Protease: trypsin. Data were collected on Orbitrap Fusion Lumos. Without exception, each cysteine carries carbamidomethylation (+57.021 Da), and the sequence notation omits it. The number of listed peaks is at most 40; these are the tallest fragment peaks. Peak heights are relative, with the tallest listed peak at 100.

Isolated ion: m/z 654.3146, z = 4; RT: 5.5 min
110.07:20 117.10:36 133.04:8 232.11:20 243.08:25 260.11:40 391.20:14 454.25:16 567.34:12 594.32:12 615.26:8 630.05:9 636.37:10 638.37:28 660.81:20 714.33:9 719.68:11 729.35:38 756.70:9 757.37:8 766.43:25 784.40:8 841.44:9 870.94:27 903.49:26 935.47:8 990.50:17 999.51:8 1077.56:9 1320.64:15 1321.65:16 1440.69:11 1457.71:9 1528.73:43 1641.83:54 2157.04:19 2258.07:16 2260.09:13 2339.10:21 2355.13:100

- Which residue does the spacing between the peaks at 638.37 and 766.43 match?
  The two peaks differ by 128.06; this matches glutamine (Q), residue mass 128.06.

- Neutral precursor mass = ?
  2613.229 Da, from (m/z − 1.00728) × 4.

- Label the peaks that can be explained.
  imm(H) at 110.07; imm(C(cam)) at 133.04; a2 at 232.11; b2 at 260.11; y4 at 454.25; y5 at 567.34; internal PTCQQ at 615.26; y6 at 638.37; y13 2+ at 660.81; y20 3+ at 719.68; y14 2+ at 729.35; y7 at 766.43; y17 2+ at 870.94; y8 at 903.49; y19-NH3 2+ at 990.50; y10 at 1077.56; y13 at 1320.64; y13 isotope at 1321.65; y14-NH3 at 1440.69; y14 at 1457.71; y15 at 1528.73; y16 at 1641.83; y20 at 2157.04; y21 at 2258.07; y22 at 2355.13

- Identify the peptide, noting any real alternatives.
  VCPTCQQVLAHGDASSHQALHAAR
Confidence: almost certain

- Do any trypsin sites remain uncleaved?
  None present.

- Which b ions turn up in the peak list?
  b2.